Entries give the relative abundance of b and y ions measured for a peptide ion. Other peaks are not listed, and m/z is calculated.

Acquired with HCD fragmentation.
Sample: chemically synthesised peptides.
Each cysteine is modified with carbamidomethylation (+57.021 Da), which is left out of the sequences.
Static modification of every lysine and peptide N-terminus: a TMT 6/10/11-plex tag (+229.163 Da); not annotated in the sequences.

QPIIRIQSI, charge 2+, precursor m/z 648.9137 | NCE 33
132.102 30 y1
219.134 60 y2
347.193 20 y3
358.229 999 b1
419.279 120 b5++
455.282 20 b2
460.277 10 y4
475.821 30 b6++
568.366 120 b3
583.366 180 b8++
616.378 40 y5
681.450 80 b4
729.462 20 y6
842.546 20 y7
939.599 839 y8

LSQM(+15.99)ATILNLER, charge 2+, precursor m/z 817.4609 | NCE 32
175.119 999 y1
343.254 799 b1
430.286 400 b2
558.345 400 b3
757.457 200 y6
929.541 200 y8

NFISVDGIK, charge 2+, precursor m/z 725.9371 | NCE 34
344.213 330 b1
376.276 380 y1
489.360 50 y2
491.282 410 b2
546.381 999 y3
604.366 320 b3
661.408 280 y4
691.398 270 b4
760.477 130 y5
790.466 130 b5
847.509 320 y6
905.493 659 b6
960.593 170 y7
962.514 90 b7
1075.599 90 b8
1107.661 120 y8